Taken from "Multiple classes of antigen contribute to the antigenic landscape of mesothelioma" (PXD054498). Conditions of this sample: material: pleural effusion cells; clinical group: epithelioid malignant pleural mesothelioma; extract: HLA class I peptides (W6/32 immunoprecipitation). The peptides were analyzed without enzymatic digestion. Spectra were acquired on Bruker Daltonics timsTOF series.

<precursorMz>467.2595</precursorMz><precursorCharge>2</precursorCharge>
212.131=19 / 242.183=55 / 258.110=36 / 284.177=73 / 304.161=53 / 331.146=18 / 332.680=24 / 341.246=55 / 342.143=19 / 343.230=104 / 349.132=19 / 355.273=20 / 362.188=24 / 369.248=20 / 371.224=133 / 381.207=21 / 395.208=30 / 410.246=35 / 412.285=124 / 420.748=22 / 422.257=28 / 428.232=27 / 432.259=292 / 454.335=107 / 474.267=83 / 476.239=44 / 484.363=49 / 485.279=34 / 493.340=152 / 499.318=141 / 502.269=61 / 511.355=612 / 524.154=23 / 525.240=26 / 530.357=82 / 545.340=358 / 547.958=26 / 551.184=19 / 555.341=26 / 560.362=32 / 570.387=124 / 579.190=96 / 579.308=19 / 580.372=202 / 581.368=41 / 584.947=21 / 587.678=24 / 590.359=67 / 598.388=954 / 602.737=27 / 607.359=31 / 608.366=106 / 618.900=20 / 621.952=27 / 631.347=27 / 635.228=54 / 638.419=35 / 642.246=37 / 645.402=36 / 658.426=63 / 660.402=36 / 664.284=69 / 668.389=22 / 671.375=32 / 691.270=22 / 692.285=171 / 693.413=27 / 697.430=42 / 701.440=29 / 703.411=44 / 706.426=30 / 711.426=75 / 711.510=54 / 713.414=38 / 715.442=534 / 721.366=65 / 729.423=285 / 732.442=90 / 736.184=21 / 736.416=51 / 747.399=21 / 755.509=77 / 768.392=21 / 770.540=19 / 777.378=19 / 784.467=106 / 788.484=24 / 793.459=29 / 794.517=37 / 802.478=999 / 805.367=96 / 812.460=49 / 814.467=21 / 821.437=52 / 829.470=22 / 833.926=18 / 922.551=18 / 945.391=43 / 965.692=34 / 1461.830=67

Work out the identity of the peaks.
  304.161 y2+ +VW
  432.259 y3+ +K
  545.340 y4+ +L
  658.426 y5+ +L
  715.442 y6+ +G
  802.478 y7+ +S
  502.269 b5+
  729.423 b7+ +KV
  784.467 y7-H2O+
  711.426 b7-H2O+
  474.267 a5+
  701.440 a7+
  355.273 LLK internal
  371.224 SGLL internal
  412.285 GLLK internal
  454.335 LLKV internal

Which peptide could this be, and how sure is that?
MSGLLKVW
Match confidence: confident, 99%

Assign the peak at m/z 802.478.
m/z 802.478 = y7+; the last 7 residues (SGLLKVW), charge 1+.

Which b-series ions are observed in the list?
b5 and b7.

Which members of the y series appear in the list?
y2, y3, y4, y5, y6 and y7.

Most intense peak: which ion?
Identity of m/z 802.478: y7+ - the last 7 residues (SGLLKVW), charge 1+.